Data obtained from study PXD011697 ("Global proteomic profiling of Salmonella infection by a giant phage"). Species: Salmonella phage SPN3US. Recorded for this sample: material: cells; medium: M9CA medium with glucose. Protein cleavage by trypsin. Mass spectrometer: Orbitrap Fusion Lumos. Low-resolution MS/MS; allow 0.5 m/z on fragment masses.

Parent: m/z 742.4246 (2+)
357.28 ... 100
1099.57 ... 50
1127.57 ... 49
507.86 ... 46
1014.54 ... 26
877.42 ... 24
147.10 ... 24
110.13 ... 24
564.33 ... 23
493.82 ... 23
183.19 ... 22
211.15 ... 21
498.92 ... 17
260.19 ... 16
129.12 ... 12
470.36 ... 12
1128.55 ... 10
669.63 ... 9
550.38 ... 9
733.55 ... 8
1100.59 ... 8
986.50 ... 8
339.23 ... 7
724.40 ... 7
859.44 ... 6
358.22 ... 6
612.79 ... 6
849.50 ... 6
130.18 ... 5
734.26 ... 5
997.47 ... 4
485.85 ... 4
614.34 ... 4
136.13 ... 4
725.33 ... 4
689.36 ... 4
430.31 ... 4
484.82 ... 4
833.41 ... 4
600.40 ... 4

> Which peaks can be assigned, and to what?
147.10 -> y1 +K; 260.19 -> y2 +L; 357.28 -> y3 +P; 470.36 -> y4 +L; 689.36 -> b6; 877.42 -> b8 +ST; 1014.54 -> b9 +H; 507.86 -> b9++; 1127.57 -> b10 +L; 564.33 -> b10++; 612.79 -> b11++ +P; 669.63 -> b12++ +L; 339.23 -> y3-H2O; 859.44 -> b8-H2O; 997.47 -> b9-NH3; 498.92 -> b9-H2O++; 849.50 -> a8; 986.50 -> a9; 1099.57 -> a10; 129.12 -> a1 or y1-H2O; 733.55 -> parent-H2O++; 110.13 -> imm(H); 136.13 -> imm(Y); 358.22 -> y3 13C; 1128.55 -> b10 13C

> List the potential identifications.
RVYAAQSTHLPLK
Estimated confidence: 99%